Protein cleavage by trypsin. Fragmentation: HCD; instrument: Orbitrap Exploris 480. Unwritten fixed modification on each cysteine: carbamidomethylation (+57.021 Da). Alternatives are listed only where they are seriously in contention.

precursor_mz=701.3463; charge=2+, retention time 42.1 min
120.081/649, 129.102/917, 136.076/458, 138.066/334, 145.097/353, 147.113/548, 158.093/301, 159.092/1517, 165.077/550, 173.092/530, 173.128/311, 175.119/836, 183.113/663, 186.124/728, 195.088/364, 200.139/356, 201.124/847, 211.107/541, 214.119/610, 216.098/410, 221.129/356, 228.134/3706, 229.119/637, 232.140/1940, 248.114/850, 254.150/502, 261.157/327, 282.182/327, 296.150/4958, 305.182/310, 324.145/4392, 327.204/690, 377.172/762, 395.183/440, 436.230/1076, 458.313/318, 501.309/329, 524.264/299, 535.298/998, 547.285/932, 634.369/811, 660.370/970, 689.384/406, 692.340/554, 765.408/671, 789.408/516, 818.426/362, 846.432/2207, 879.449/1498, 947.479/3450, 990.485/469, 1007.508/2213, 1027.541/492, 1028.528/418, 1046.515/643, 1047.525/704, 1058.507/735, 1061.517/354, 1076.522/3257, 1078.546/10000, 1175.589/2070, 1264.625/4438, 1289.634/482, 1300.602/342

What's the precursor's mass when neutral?
Take the m/z, subtract 1.00728, multiply what remains by 2, and you get 1400.678 Da.

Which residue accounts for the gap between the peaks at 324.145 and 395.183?
The two peaks differ by 71.038; this matches alanine (A), residue mass 71.037.

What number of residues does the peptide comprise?
Residues: 12.

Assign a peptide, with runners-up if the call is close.
HWAQNMVVGFGR (99%)

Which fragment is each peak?
immonium F 120.081; y1-NH3+ 158.093; immonium W 159.092; y1+ 175.119; y2+ 232.140; a2+ 296.150; b2+ 324.145; b3-H2O+ 377.172; b3+ 395.183; y4+ 436.230; y5+ 535.298; y6+ 634.369; p-H2O++ 692.340; y7+ 765.408; y8+ 879.449; y9-NH3+ 990.485; y9+ 1007.508; y10-NH3+ 1061.517; y10+ 1078.546; y11+ 1264.625

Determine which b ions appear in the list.
b2 and b3.

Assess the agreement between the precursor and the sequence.
Referenced to the computed m/z of 701.3459, the error is +0.6 ppm.

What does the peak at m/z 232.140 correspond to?
Assignment for m/z 232.140: y2+, i.e. the last 2 residues (GR), charge 1+.

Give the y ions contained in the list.
y1, y2, y4, y5, y6, y7, y8, y9, y10 and y11.